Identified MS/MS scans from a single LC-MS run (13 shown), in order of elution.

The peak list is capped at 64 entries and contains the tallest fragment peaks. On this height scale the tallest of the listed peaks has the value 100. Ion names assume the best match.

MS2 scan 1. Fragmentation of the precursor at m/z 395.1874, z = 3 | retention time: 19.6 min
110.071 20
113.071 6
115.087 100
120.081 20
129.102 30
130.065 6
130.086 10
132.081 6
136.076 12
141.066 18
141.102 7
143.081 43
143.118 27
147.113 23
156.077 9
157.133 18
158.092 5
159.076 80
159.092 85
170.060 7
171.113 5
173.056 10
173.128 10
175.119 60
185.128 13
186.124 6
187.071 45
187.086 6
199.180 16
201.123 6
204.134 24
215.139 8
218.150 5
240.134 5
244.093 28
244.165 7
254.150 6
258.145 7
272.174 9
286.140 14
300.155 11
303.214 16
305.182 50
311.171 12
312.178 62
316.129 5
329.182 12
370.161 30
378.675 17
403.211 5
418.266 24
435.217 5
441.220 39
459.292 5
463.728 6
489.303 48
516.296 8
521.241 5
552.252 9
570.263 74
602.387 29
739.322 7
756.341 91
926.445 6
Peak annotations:
y1 175.12
y2 312.18
y3 441.22
y4 570.26
y5 756.34
y5++ 378.68
y6++ 435.22
y7 926.45
y7++ 463.73
y8++ 521.24
b2 143.08
y1-NH3 158.09
y4-H2O 552.25
y5-NH3 739.32
y5-NH3++ 370.16
a2 115.09
internal GL-CO 143.12
internal GL 171.11
internal DG 173.06
internal ADG 244.09
internal DGL 286.14
internal WE 316.13
imm. H 110.07
imm. W 159.09
Best hit: AADGLWEEHR
Chance of being right: 0.99
Other candidates: none
Elemental formula: C51H74N16O17 | Precursor mass error: -1.2 ppm | Matched intensity: 54% | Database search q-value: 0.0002 | From protein: NAD-dependent protein deacylase (cobB, Q8X8E0) | Precursor neutral mass: 1182.540 Da
Apparently also in the isolation window: DALAITGK, 2+, precursor 394.73. Ions: y1 147.11, b2 187.07, y2 204.13, b3 300.16, y3 305.18, y4 418.27, y5 489.30, y6 602.39

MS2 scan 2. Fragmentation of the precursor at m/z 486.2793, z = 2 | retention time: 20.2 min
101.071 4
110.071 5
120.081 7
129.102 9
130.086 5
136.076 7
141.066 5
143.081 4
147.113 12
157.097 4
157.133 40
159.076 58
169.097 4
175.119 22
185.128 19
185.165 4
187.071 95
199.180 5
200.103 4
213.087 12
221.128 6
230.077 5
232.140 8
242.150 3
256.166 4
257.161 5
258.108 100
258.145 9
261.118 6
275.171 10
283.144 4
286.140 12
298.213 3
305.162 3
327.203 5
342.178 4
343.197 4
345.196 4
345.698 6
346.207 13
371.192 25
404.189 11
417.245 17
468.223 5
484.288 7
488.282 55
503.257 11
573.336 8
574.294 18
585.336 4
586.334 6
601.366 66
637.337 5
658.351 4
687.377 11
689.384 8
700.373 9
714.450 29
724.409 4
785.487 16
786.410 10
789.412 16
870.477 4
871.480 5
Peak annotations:
y1 147.11
y2 275.17
y3 346.21
y4 417.25
y5 488.28
y6 601.37
y7 714.45
y8 785.49
b2 187.07
b3 258.11
b4 371.19
y1-H2O 129.10
y1-NH3 130.09
y2-H2O 257.16
y2-NH3 258.15
a2 159.08
a4 343.20
internal AA 143.08
internal AL-CO 157.13
internal AL 185.13
internal AQ 200.10
internal AAL 256.17
internal ALI 298.21
internal IAAA 327.20
internal AAAQ 342.18
imm. Q 101.07
Best hit: DAALIAAAQK
Chance of being right: 0.99
Other candidates: none
Elemental formula: C42H74N12O14 | Precursor mass error: -0.7 ppm | Matched intensity: 69% | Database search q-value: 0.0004 | From protein: Protein YciF (yciF, P21362) | Precursor neutral mass: 970.544 Da

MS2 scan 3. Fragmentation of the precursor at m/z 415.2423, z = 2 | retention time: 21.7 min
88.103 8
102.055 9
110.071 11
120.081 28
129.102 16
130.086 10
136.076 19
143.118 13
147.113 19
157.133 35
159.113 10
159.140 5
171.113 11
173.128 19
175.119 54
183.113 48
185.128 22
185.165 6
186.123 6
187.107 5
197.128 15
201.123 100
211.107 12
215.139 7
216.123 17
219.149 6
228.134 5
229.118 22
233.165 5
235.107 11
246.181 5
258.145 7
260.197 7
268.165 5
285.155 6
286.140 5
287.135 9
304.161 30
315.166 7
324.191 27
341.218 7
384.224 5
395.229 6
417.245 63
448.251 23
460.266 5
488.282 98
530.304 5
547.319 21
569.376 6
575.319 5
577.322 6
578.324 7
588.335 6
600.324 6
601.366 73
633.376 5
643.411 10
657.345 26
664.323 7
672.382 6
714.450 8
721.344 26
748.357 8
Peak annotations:
y1 175.12
y2 304.16
y3 417.25
y4 488.28
y5 601.37
b2 229.12
y2-NH3 287.14
b2-H2O 211.11
b3-H2O 324.19
b4-H2O 395.23
a1 102.06
a2 201.12
internal LA-CO 157.13
internal LA 185.13
Best hit: EVLAIER
Chance of being right: 0.98
Other candidates: none
Elemental formula: C36H64N10O12 | Precursor mass error: -0.6 ppm | Matched intensity: 51% | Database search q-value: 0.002 | From protein: Arabinose 5-phosphate isomerase KdsD (kdsD, Q8X9J0) | Precursor neutral mass: 828.470 Da

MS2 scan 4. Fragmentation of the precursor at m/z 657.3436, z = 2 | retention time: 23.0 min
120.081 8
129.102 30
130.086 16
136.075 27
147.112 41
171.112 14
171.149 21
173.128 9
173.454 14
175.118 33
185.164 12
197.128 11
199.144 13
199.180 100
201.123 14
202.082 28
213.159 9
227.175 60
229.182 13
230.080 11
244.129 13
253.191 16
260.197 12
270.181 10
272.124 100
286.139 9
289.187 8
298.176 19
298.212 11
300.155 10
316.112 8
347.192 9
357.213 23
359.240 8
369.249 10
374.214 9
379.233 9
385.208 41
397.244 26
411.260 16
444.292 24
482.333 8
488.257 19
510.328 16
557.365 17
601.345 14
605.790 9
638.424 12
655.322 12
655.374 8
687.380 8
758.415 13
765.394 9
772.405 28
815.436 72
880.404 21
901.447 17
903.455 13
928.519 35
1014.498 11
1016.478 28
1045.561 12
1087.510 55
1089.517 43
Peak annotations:
y1 175.12
y3 374.21
y4 488.26
y5 601.35
y7 772.41
y8 901.45
y9 1016.48
y10 1087.51
b2 227.18
b3 298.21
a2 199.18
internal LAD 300.16
internal ADE 316.11
Best hit: LLADEGNINAQR
Chance of being right: 0.99
Other candidates: none
Elemental formula: C54H92N18O20 | Precursor mass error: -0.7 ppm | Matched intensity: 29% | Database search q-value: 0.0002 | From protein: Polyamine export protein (paeA, P0AE47) | Precursor neutral mass: 1312.673 Da

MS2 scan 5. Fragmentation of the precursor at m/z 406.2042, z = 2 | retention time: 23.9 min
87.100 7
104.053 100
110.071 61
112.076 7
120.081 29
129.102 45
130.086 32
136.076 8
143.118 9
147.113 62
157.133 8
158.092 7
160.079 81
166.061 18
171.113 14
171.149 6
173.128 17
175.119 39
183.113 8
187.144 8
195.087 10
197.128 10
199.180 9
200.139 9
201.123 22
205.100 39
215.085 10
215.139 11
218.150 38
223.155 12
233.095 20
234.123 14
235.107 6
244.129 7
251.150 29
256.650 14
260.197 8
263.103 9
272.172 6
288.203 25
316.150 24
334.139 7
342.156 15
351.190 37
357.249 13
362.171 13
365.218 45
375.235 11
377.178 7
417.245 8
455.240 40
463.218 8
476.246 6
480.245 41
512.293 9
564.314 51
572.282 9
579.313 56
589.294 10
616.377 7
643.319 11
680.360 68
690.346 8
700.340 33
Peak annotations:
y1 147.11
y2 218.15
y3 365.22
y4 480.25
y5 579.31
y6 680.36
b2 233.10
y1-H2O 129.10
y1-NH3 130.09
y2-H2O 200.14
y2-NH3 201.12
y4-NH3 463.22
b2-H2O 215.09
a2 205.10
internal DF-CO 235.11
internal DF 263.10
internal TVD 316.15
internal DFA 334.14
internal VDF 362.17
imm. M 104.05
imm. F 120.08
Best hit: MTVDFAK
Chance of being right: 0.99
Other candidates: none
Elemental formula: C36H58N8O11S | Precursor mass error: -0.9 ppm | Matched intensity: 48% | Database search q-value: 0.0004 | From protein: Uncharacterized protein YdeI (ydeI, P31130) | Precursor neutral mass: 810.394 Da

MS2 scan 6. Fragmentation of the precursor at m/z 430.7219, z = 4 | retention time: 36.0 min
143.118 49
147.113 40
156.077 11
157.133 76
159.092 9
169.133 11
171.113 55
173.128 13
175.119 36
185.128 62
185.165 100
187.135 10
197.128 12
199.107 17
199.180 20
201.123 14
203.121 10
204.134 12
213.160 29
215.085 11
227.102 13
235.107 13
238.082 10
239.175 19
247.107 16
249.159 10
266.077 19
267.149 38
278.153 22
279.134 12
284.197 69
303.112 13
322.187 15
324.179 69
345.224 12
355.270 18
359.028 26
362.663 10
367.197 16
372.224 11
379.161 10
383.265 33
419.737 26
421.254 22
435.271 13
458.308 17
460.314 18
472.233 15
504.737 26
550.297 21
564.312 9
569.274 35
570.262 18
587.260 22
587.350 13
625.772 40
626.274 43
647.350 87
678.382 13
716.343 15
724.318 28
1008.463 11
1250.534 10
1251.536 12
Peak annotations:
y1 147.11
y2 278.15
y4 472.23
y5 587.26
y6 724.32
y6++ 362.66
y9 1008.46
y9++ 504.74
y10++ 570.26
b2 171.11
b3 284.20
b4 383.27
a2 143.12
a4 355.27
internal MGN 303.11
Best hit: VALVPTMGNLHDGHMK
Chance of being right: 0.99
Other candidates: none
Elemental formula: C74H122N22O21S2 | Precursor mass error: -0.7 ppm | Matched intensity: 27% | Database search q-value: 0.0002 | From protein: Pantothenate synthetase (panC, Q8X930) | Precursor neutral mass: 1718.858 Da

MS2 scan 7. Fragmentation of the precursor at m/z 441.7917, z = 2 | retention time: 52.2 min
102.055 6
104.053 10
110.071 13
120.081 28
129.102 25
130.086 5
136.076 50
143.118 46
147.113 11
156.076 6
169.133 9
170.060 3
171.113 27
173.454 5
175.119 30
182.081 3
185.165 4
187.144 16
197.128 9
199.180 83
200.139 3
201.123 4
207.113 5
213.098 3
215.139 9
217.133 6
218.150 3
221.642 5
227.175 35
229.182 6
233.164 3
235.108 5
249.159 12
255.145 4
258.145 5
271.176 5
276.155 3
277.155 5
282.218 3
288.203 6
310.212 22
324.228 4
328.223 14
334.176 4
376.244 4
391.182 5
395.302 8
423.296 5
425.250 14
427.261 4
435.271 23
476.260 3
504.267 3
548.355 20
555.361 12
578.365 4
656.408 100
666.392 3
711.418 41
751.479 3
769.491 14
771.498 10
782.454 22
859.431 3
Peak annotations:
y1 175.12
y2 288.20
y4++ 221.64
y5 555.36
y6 656.41
y7 769.49
b2 227.18
b3 328.22
y2-NH3 271.18
y4-NH3 425.25
y7-H2O 751.48
y7-H2O++ 376.24
b3-H2O 310.21
b4-H2O 423.30
a2 199.18
internal LT-CO 187.14
internal LT-H2O 197.13
internal LT 215.14
Best hit: ILTIPGLR
Chance of being right: 0.98
Other candidates: none
Elemental formula: C41H75N11O10 | Precursor mass error: -1.1 ppm | Matched intensity: 45% | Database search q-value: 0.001 | From protein: tRNA modification GTPase MnmE (mnmE, Q8XB41) | Precursor neutral mass: 881.569 Da
Apparently also in the isolation window: VAYLFLR, 2+, precursor 441.26. Ions: b2 171.11, b3 334.18, y3 435.27, y4 548.36, y5 711.42, y6 782.45

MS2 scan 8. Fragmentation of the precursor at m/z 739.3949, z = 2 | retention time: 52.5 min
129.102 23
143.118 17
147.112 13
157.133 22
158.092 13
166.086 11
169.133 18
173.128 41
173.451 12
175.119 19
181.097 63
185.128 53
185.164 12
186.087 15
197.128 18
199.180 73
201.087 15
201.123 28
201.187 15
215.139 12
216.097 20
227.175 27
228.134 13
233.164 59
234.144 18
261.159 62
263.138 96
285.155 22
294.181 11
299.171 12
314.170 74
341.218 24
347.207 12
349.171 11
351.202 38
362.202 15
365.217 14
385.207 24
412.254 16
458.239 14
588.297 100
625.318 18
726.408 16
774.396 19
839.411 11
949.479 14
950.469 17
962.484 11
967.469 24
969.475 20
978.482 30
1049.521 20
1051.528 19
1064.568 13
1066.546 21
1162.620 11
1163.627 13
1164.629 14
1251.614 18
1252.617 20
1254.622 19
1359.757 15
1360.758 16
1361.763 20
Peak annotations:
y1 147.11
y2 234.14
y3 349.17
y5 625.32
y7 839.41
y8 967.47
y9 1066.55
y11 1251.61
b2 227.18
b3 341.22
b4 412.25
y1-H2O 129.10
y9-NH3 1049.52
a2 199.18
y11 iso1 1252.62
Best hit: LINAVQDVYLDSK
Chance of being right: 0.99
Other candidates: none
Elemental formula: C66H108N16O22 | Precursor mass error: -4.8 ppm | Matched intensity: 21% | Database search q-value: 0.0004 | From protein: Fructose-bisphosphate aldolase class 1 (fbaB, P0A991) | Precursor neutral mass: 1476.775 Da
Apparently also in the isolation window: IAELAGFSVPENTK, 2+, precursor 738.39. Ions: b2 185.13, b3 314.17, y3 362.20, y5 588.30, y7 774.40, y9 978.48

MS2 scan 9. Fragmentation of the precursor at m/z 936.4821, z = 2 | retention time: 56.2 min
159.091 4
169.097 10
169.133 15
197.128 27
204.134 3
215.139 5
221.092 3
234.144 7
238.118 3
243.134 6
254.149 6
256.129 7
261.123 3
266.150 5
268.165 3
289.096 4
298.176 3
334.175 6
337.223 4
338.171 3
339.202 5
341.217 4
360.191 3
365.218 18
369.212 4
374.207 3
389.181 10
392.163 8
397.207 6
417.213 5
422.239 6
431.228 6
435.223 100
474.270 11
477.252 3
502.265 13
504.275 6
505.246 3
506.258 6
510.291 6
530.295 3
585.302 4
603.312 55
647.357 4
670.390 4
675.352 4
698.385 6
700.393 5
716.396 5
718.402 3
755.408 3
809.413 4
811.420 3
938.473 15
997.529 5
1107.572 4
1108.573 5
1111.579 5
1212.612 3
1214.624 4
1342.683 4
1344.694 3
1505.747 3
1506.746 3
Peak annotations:
y2 234.14
y3 397.21
y4 510.29
y8 997.53
y9 1111.58
y10 1212.61
b2 169.10
b3 256.13
b4 369.21
b3-H2O 238.12
a4 341.22
Best hit: APSLYQTNPNYILYSK
Chance of being right: 0.90
Other candidates: none
Elemental formula: C87H130N20O26 | Precursor mass error: +1.7 ppm | Matched intensity: 12% | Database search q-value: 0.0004 | From protein: Ferrienterobactin receptor (fepA, P05825) | Precursor neutral mass: 1870.950 Da

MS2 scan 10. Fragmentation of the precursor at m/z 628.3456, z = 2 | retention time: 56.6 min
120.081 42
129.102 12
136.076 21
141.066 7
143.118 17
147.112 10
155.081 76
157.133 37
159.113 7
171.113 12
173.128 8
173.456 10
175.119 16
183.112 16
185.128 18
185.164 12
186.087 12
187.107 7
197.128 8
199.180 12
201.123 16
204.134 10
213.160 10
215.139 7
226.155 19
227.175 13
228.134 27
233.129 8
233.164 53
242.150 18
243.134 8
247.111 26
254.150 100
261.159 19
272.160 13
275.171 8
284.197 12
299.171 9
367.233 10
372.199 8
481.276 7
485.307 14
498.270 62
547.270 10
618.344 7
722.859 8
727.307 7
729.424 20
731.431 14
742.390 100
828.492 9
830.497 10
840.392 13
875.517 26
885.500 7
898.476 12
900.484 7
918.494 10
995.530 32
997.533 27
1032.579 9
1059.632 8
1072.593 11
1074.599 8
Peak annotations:
y1 147.11
y2 204.13
y3 275.17
y5 485.31
y7 742.39
y9 898.48
y10 995.53
y10++ 498.27
b2 261.16
y1-H2O 129.10
y2-NH3 187.11
a2 233.16
internal LAG 242.15
internal PGV 254.15
imm. F 120.08
Best hit: LFPGVPC(+57.02)PLAGK
Chance of being right: 0.99
Other candidates: none
Elemental formula: C59H94N14O14S | Precursor mass error: -2.2 ppm | Matched intensity: 42% | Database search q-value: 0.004 | From protein: D-malate dehydrogenase [decarboxylating] (dmlA, P76251) | Precursor neutral mass: 1254.677 Da

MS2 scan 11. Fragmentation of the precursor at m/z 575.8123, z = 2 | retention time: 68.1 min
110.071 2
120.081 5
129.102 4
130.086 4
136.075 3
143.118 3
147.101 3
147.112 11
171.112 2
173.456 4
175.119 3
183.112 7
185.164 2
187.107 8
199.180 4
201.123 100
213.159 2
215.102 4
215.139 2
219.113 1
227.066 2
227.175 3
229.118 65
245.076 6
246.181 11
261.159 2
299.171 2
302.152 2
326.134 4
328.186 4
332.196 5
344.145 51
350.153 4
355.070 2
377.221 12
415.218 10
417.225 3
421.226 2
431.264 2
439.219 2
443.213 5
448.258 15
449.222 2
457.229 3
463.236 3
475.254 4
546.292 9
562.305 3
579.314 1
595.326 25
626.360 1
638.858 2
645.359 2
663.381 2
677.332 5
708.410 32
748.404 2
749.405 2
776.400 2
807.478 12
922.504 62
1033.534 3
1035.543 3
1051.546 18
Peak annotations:
y1 147.11
y2 246.18
y3 377.22
y4 448.26
y5 595.33
y6 708.41
y7 807.48
y8 922.50
y9 1051.55
b2 229.12
b3 344.15
b4 443.21
y1-H2O 129.10
y1-NH3 130.09
y9-H2O 1033.53
b3-H2O 326.13
a2 201.12
a4 415.22
internal VL-CO 185.16
internal DV-CO 187.11
internal VL 213.16
internal DV 215.10
internal FA 219.11
internal ED-H2O 227.07
internal ED 245.08
internal LF 261.16
internal AMV 302.15
internal DVL 328.19
internal LFA 332.20
internal FAM 350.15
internal VLFA 431.26
internal FAMV 449.22
internal EDVL 457.23
internal LFAM 463.24
internal DVLF 475.25
imm. F 120.08
Best hit: VEDVLFAMVK
Chance of being right: 0.99
Other candidates: none
Elemental formula: C53H87N11O15S | Precursor mass error: -0.3 ppm | Matched intensity: 86% | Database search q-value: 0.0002 | From protein: Uncharacterized protein YjbR (yjbR, P0AF51) | Precursor neutral mass: 1149.610 Da

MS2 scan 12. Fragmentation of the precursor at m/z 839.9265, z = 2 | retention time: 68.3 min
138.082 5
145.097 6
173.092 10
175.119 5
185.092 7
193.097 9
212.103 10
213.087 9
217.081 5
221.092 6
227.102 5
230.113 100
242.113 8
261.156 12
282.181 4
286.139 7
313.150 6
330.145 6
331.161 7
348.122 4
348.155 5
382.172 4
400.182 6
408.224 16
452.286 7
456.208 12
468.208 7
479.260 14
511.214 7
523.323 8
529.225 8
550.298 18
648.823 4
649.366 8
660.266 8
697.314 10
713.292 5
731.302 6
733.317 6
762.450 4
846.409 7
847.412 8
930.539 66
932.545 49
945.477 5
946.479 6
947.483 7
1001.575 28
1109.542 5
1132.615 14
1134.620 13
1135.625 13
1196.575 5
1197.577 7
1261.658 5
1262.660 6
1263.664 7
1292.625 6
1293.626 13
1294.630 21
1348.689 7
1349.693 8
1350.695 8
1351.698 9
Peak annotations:
y3 261.16
y4 408.22
y5 479.26
y6 550.30
y7 649.37
y8 762.45
y10 930.54
y11 1001.58
y12 1132.62
y13 1261.66
y14 1348.69
b2 173.09
b3 230.11
b4 331.16
b3-H2O 212.10
b4-H2O 313.15
b5-H2O 400.18
b6-H2O 529.23
b7-H2O 660.27
b8-H2O 731.30
a2 145.10
internal SE 217.08
internal PAL 282.18
internal SEM 348.12
internal PALVA 452.29
internal PALVAA 523.32
y13 iso1 1262.66
y13 iso2 1263.66
y14 iso1 1349.69
y14 iso2 1350.70
y14 iso3 1351.70
Best hit: ATGTSEMAPALVAAFGGK
Chance of being right: 0.99
Other candidates: none
Elemental formula: C73H119N19O24S | Precursor mass error: -0.7 ppm | Matched intensity: 60% | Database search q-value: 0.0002 | From protein: PTS system glucose-specific EIICB component (ptsG, P69788) | Precursor neutral mass: 1677.838 Da

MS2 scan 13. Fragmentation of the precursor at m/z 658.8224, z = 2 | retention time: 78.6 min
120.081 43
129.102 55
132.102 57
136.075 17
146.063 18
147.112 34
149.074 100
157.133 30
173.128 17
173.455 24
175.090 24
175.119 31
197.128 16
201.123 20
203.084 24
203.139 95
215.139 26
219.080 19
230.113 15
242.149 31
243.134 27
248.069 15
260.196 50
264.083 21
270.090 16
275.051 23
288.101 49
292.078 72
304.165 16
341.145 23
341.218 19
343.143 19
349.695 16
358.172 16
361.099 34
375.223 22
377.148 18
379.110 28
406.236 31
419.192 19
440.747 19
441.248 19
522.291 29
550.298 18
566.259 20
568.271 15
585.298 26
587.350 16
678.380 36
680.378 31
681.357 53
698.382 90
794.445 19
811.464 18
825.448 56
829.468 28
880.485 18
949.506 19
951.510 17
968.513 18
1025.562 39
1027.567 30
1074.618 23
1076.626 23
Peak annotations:
y1 147.11
y2 260.20
y3 375.22
y4 522.29
y6 678.38
y7 825.45
y9 1025.56
b2 292.08
b3 379.11
y1-H2O 129.10
b3-H2O 361.10
a2 264.08
internal FGV 304.17
internal GVFD 419.19
imm. F 120.08
Best hit: MC(+57.02)SIFGVFDIK
Chance of being right: 0.99
Other candidates: none
Elemental formula: C60H93N13O16S2 | Precursor mass error: -0.2 ppm | Matched intensity: 29% | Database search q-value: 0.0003 | From protein: Asparagine synthetase B [glutamine-hydrolyzing] (asnB, P22106) | Precursor neutral mass: 1315.630 Da

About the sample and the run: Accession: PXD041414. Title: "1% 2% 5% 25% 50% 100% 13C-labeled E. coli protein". The origin of the sample is Escherichia coli. Sample details: material: cells; medium: M9 minimal medium with glucose; extract: TCA-acetone protein extract, FASP tryptic digest; treatment: 13C-glucose labelling; dose: 5% 13C atom abundance. Digestion was done with trypsin. Instrument = Orbitrap Fusion; fragmentation = HCD.